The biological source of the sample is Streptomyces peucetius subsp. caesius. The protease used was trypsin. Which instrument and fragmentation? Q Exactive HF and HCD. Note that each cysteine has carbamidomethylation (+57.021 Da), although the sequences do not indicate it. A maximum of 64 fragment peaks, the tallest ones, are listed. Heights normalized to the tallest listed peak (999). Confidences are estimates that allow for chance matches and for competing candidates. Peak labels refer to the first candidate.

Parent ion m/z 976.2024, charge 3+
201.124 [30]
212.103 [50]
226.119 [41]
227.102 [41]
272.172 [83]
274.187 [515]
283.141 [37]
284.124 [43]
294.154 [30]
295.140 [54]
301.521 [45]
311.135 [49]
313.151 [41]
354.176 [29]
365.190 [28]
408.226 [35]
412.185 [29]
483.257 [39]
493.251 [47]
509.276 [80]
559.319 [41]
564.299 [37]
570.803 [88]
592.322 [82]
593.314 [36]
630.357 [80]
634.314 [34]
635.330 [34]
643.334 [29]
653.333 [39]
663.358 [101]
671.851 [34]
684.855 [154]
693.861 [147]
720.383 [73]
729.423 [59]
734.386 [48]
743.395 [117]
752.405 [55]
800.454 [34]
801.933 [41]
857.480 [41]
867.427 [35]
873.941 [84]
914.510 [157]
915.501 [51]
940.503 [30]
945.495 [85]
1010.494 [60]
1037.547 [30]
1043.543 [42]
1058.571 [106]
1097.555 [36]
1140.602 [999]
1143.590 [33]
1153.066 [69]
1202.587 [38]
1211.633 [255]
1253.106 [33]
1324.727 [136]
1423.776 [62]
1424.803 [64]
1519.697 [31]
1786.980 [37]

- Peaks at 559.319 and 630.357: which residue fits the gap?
  A gap of 71.038 fits alanine (A), residue mass 71.037.

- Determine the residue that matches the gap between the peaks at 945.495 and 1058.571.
  Observed difference: 113.076. Matching residue: leucine or isoleucine (L/I). Residue mass: 113.084.

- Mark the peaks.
  201.124 -> internal-LS, 212.103 -> internal-GPG, 226.119 -> internal-AGP, 227.102 -> internal-PE, 274.187 -> y2, 283.141 -> internal-AGPG, 284.124 -> internal-PEG, 294.154 -> b3, 365.190 -> b4, 412.185 -> internal-PEGGA, 483.257 -> internal-PGALSG, 493.251 -> b5, 559.319 -> y5, 564.299 -> b13-H2O++, 570.803 -> y12++, 592.322 -> b6, 593.314 -> b14-NH3++, 630.357 -> y6, 643.334 -> b15-H2O++, 663.358 -> b7, 693.861 -> b16-H2O++, 720.383 -> b8, 729.423 -> y7, 743.395 -> b17-H2O++, 752.405 -> b17++, 800.454 -> y8, 801.933 -> b18++, 857.480 -> y9, 914.510 -> y10, 945.495 -> b11, 1043.543 -> y11, 1058.571 -> b12, 1140.602 -> y12, 1211.633 -> y13, 1324.727 -> y14, 1423.776 -> y15, 1786.980 -> b20

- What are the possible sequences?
  VGHAQVAGPGALSGTTVVLAPEGGAVAAVDVR [0.99]